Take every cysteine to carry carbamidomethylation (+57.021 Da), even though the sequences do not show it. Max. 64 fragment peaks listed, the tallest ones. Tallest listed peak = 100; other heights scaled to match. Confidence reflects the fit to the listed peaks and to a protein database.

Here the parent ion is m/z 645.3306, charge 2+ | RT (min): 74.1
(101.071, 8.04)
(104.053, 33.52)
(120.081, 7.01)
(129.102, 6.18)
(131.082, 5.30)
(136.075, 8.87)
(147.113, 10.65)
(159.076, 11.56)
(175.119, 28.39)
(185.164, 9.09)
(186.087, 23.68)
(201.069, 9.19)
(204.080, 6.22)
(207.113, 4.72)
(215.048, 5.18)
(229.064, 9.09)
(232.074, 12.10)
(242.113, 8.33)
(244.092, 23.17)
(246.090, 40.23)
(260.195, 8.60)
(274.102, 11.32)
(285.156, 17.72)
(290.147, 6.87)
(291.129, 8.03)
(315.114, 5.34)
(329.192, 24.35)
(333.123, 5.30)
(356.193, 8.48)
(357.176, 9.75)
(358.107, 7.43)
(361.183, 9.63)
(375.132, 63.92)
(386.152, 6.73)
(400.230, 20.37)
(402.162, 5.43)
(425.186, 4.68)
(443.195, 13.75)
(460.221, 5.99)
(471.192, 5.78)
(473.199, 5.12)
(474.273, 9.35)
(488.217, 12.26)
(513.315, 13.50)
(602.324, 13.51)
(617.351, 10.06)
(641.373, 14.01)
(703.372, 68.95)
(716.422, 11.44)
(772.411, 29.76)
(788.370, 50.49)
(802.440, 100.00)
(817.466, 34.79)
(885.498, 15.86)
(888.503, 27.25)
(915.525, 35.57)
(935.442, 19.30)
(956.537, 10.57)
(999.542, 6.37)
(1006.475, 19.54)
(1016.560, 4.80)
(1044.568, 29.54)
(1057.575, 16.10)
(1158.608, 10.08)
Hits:
* TGDQATVDEILK (0.99)
Theoretical neutral mass: 1288.6511 Da; Mass error: -3.4 ppm; Explained intensity: 17%; Bonds covered: 8 of 11; Order taken from the database: T1-G2, D8-I10
Assigned peaks:
mz,ion
817.466,y7
888.503,y8
400.230,y7-H2O++
159.076,b2
716.422,y6
274.102,b3
147.113,y1
617.351,y5
260.195,y2
101.071,Imm-Q
999.542,y9-NH3
129.102,y1-H2O
402.162,b4
131.082,a2
473.199,b5
1016.560,y9
Further peaks fit a co-eluting peptide: MNEIVTQIADR/2 at m/z 645.33, with y1 175.119, b2 246.090, y2 290.147, y3 361.183, b3 375.132, b4 488.217, y5 602.324, y6 703.372, y7 802.440, y8 915.525, y9 1044.568, y10 1158.608

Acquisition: Digestion enzyme: trypsin. Fragment spectra were generated by HCD and measured on Orbitrap Exploris 480.